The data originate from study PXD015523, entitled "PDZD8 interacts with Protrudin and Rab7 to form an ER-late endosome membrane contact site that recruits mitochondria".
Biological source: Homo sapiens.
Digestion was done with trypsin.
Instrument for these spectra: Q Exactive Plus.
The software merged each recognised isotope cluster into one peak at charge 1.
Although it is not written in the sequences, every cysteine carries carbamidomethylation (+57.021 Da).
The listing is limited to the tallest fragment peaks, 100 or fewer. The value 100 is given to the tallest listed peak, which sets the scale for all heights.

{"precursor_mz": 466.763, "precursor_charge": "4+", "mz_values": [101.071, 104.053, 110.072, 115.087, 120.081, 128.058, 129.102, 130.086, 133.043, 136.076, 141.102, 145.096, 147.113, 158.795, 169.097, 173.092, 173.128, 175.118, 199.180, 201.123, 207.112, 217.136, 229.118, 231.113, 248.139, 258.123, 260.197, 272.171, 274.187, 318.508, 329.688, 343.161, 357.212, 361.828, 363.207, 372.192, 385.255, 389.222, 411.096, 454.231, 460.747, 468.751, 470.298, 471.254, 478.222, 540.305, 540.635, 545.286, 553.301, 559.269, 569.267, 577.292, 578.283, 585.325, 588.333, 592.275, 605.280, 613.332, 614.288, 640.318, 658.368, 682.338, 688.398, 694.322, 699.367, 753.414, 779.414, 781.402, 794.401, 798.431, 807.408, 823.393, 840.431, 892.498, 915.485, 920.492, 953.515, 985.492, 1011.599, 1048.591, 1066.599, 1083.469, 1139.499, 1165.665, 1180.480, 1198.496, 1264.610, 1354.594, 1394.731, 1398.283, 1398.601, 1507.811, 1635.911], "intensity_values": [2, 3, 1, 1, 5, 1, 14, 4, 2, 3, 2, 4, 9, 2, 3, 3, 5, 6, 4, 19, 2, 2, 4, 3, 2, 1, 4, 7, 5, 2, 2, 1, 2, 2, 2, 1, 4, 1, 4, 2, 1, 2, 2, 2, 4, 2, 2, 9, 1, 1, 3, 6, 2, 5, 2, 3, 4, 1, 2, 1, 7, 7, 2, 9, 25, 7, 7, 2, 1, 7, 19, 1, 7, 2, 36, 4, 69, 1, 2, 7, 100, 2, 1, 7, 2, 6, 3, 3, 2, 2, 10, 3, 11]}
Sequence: DLKLDNVLLDRDGHIK
Posterior probability: 99%
Mods: none | Elemental formula: C81H138N24O26 | Matched intensity: 56% | Bonds covered: 11 of 15 | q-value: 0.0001 | Stretches of unproven order: D1-L2, R11-H14
Peak assignments:
imm H 110.07
y1-H2O 129.10
y1-NH3 130.09
y1 147.11
a2 201.12
b2 229.12
y2 260.20
y8+++ 318.51
internal LDN 343.16
b3 357.21
y6++ 363.21
y10+++ 389.22
y8-NH3++ 468.75
b4 470.30
internal KLDN 471.25
b5 585.33
b6-NH3 682.34
b6 699.37
b7-NH3 781.40
b14-NH3++ 794.40
b7 798.43
y7 840.43
y8 953.52
y9-H2O 1048.59
y9 1066.60
y10 1165.67
y12 1394.73
y13 1507.81
y14 1635.91